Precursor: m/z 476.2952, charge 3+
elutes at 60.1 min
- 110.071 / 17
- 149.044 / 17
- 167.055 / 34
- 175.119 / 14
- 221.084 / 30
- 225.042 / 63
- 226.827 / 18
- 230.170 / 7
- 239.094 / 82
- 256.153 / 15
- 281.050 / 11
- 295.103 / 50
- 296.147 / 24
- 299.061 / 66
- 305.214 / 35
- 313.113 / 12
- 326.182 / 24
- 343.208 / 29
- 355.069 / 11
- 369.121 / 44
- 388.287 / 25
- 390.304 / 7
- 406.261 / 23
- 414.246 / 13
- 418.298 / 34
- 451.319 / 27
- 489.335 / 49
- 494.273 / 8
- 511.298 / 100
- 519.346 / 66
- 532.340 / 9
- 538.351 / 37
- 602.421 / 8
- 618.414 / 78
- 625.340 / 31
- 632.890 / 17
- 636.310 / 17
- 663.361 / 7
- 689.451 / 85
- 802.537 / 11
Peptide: (tmtpro)-TIVALNPAPAR - very high
Modified residues: a TMTpro tag on the N-terminus
Molecular formula: C58[13C]7H112N16[15N]2O17
Share of listed intensity explained: 42%
Cleavages seen: 9 of 10
Measured neutral mass: 1425.864 Da
Fragment ions: {"175.119": "y1", "343.208": "y3", "414.246": "y4", "511.298": "y5", "256.153": "y5²⁺", "625.340": "y6", "406.261": "b1", "519.346": "b2", "618.414": "b3", "689.451": "b4", "802.537": "b5", "326.182": "y3-NH3", "494.273": "y5-NH3", "305.214": "whole tag"}

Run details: The proteins were cleaved with trypsin. Instrument for these spectra: Orbitrap Fusion Lumos.